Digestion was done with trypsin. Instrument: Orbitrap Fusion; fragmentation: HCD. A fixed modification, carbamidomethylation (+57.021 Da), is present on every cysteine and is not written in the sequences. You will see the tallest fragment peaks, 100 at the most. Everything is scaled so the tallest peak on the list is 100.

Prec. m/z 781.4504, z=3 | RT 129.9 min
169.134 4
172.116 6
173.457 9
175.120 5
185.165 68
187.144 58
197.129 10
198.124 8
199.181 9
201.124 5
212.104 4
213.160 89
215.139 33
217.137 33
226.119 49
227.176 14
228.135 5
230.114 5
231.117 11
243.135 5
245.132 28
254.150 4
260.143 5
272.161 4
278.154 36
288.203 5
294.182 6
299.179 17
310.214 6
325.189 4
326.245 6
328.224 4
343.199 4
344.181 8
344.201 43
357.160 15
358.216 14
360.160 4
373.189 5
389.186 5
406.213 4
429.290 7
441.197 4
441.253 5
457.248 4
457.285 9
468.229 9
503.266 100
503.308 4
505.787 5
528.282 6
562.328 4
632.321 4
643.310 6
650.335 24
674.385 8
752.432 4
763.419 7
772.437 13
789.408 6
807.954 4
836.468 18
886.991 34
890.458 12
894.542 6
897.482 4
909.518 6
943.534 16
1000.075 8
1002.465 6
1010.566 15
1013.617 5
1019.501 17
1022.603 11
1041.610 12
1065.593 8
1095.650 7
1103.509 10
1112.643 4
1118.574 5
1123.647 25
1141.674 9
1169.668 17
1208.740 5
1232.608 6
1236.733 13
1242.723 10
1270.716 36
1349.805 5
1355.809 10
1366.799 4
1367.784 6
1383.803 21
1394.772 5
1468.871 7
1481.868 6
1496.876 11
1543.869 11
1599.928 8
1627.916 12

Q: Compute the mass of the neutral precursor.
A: Subtract 1.00728 from the m/z and multiply the result by 3: 2341.329 Da.

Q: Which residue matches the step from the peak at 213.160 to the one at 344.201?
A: The residue mass of methionine (M) is 131.040, which matches the gap of 131.041.

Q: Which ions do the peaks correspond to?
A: 278.15 [y2 +MK]; 406.21 [y3 +Q]; 503.27 [y4 +P]; 650.34 [y5 +F]; 763.42 [y6 +L]; 1543.87 [y13]; 772.44 [y13++]; 807.95 [y14++ +A]; 836.47 [y15++ +G]; 886.99 [y16++ +T]; 943.53 [y17++ +L]; 1000.08 [y18++ +L]; 1065.59 [y19++ +M]; 213.16 [b2 +LV]; 344.20 [b3 +M]; 457.29 [b4 +L]; 1367.78 [b13]; 260.14 [y2-H2O]; 389.19 [y3-NH3]; 185.17 [a2]; 429.29 [a4]; 212.10 [int. TGA-H2O]; 226.12 [int. GAP]; 230.11 [int. TGA]; 254.15 [int. LTG-H2O]; 272.16 [int. LTG]; 310.21 [int. LLT-H2O]; 326.25 [int. VIL]; 328.22 [int. LLT]; 343.20 [int. LTGA]; 357.16 [int. PQM]; 358.22 [int. MLL]; 373.19 [int. FPQ]

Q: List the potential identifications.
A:
  LVMLLTGAPSIRDVILFPQMK - very strong, 99%

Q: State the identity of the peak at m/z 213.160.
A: m/z 213.160 is labelled b2, which refers to the first 2 residues (LV), charge 1+.

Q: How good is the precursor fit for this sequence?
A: The m/z calculates to 781.4495, so the error is +1.2 ppm.